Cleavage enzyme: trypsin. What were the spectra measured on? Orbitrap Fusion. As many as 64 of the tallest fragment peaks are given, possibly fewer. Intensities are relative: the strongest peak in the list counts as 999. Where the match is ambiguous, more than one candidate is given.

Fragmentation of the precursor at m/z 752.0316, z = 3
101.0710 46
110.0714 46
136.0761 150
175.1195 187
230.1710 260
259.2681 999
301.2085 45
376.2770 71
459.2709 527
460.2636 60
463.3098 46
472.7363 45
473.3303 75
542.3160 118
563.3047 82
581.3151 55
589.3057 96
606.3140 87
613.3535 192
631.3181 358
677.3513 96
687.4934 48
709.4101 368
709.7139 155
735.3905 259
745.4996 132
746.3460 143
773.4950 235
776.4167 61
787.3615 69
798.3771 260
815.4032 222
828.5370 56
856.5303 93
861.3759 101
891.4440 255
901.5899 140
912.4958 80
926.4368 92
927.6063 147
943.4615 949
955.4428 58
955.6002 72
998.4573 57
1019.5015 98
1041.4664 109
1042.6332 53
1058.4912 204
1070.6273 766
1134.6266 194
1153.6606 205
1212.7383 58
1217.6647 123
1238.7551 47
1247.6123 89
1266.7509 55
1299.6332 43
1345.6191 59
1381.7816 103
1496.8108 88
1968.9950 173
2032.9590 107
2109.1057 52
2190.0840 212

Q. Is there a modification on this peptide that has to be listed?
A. Yes. To report: a TMT 6/10/11-plex tag on the N-terminus and oxidation on M4.

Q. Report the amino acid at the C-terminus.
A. Arginine, R.

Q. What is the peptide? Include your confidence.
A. (tmt)-GTAM(ox)AYDQIDGAPEERER
Confidence: probable, 90%

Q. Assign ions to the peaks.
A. 101.0710 is Imm-Q, 136.0761 is Imm-Y, 175.1195 is y1, 230.1710 is whole tag, 460.2636 is y3, 542.3160 is b4-CH4SO, 589.3057 is y4, 606.3140 is b4, 613.3535 is b5-CH4SO, 677.3513 is b5, 746.3460 is p-NH3 3+, 776.4167 is b6-CH4SO, 798.3771 is y6-NH3, 815.4032 is y6, 891.4440 is b7-CH4SO, 926.4368 is y8-NH3, 943.4615 is y8, 955.4428 is b7, 1019.5015 is b8-CH4SO, 1041.4664 is y9-NH3, 1058.4912 is y9, 1247.6123 is b10-CH4SO, 1299.6332 is y11

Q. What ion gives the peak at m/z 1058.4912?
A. m/z 1058.4912 is y9: the last 9 residues (DGAPEERER), charge 1+.

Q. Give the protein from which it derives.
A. Elongation factor Tu (tuf, P33166), residues 43 to 60.

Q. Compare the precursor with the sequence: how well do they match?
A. The error is +8.6 ppm, given a calculated m/z of 752.0251.

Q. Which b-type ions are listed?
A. b4, b5 and b7.